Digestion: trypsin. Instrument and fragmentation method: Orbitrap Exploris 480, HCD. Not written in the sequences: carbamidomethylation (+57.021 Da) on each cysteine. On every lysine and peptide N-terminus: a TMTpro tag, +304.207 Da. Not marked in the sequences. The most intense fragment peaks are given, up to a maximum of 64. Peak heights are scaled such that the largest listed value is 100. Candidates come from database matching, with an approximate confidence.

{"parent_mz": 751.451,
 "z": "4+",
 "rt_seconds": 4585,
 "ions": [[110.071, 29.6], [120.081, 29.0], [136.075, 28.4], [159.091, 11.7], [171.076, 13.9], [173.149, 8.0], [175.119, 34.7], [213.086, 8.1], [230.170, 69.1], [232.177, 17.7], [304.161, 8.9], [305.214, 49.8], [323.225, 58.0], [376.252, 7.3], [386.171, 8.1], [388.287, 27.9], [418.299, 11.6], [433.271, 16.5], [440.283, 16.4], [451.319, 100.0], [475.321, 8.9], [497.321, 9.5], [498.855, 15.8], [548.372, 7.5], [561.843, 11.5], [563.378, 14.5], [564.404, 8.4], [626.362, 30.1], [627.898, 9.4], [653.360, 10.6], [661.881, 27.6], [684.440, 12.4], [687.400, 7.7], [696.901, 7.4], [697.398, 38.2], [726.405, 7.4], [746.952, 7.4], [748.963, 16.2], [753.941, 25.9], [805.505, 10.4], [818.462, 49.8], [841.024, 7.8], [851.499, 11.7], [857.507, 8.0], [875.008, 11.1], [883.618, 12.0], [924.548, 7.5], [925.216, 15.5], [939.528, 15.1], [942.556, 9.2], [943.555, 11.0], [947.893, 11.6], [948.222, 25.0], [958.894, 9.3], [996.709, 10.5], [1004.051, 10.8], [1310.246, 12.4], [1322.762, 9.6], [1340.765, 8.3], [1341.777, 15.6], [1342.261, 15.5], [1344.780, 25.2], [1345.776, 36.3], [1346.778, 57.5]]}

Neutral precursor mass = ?
Neutral mass: 3001.775 Da; formula: (m/z − 1.00728) × 4.

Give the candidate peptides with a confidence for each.
QKQQ(deam)EAALELEELKK [85%]; or QKQ(deam)QEAALELEELKK [10%]

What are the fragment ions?
305.214 is cleaved tag; 433.271 is b(1); 451.319 is y(1); 497.321 is b(3)^2; 498.855 is y(3)^2; 561.843 is b(4)^2; 563.378 is y(4)^2; 626.362 is b(5)^2; 627.898 is y(5)^2; 653.360 is b(6)-NH3^2; 661.881 is b(6)^2; 684.440 is y(6)^2; 697.398 is b(7)^2; 746.952 is precursor-H2O^4; 748.963 is y(7)^2; 753.941 is b(8)^2; 805.505 is y(8)^2; 818.462 is b(9)^2; 841.024 is y(9)^2; 851.499 is b(14)^3; 857.507 is y(14)^3; 875.008 is b(10)^2; 883.618 is y(2); 939.528 is b(11)^2; 996.709 is y(3); 1004.051 is b(12)^2; 1322.762 is b(6)

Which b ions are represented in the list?
b1, b3, b4, b5, b6, b7, b8, b9, b10, b11, b12 and b14.

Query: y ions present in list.
y1, y2, y3, y4, y5, y6, y7, y8, y9 and y14.

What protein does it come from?
Caldesmon (CALD1, Q05682), residues 556 to 570.

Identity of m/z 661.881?
m/z 661.881 is due to b(6)^2, that is, the first 6 residues (QKQQEA), charge 2+.